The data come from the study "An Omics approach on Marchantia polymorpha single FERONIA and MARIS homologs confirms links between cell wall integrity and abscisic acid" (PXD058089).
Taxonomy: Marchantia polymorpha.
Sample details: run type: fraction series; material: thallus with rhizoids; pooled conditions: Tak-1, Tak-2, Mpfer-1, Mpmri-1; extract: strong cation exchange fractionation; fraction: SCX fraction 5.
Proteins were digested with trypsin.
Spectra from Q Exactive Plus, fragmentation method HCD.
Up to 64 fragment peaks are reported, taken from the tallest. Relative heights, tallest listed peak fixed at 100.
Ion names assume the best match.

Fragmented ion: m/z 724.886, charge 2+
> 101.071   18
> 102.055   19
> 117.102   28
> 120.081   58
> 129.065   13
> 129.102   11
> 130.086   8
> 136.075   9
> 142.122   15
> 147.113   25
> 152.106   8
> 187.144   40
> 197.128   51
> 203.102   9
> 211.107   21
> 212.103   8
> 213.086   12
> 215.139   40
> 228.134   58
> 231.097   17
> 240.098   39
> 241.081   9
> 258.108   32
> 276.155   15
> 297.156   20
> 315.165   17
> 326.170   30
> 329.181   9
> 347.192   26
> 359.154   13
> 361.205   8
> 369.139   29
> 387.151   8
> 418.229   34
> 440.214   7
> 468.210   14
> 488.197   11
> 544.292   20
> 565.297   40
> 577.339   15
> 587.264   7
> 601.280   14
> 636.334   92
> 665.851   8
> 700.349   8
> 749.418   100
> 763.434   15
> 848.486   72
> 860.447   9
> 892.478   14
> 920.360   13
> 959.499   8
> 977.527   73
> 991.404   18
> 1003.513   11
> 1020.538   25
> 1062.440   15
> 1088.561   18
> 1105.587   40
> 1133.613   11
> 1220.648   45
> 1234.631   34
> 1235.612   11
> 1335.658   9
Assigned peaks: 147.11 is y1 +K, 276.16 is y2 +E, 347.19 is y3 +A, 418.23 is y4 +A, 565.30 is y5 +F, 636.33 is y6 +A, 749.42 is y7 +I, 848.49 is y8 +V, 977.53 is y9 +E, 1105.59 is y10 +Q, 1234.63 is y11 +E, 215.14 is b2 +LT, 601.28 is b5 +EQE, 700.35 is b6 +V, 129.10 is y1-H2O, 130.09 is y1-NH3, 329.18 is y3-H2O, 1088.56 is y10-NH3, 544.29 is y10-H2O++, 197.13 is b2-H2O, 326.17 is b3-H2O, 187.14 is a2, 203.10 is int. TE-CO, 213.09 is int. TE-H2O, 231.10 is int. TE, 240.10 is int. EQ-H2O, 258.11 is int. EQ, 359.15 is int. TEQ, 369.14 is int. EQE-H2O, 387.15 is int. EQE, 488.20 is int. TEQE, 101.07 is immonium Q, 102.06 is immonium E, 120.08 is immonium F
Peptide call: LTEQEVIAFAAEK
Estimated probability: 99%
Mods: none | Calculated mass: 1447.7559 Da | Explained intensity: 69% | Bonds covered: 11 of 12 | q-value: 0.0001 | Taxon: Marchantia polymorpha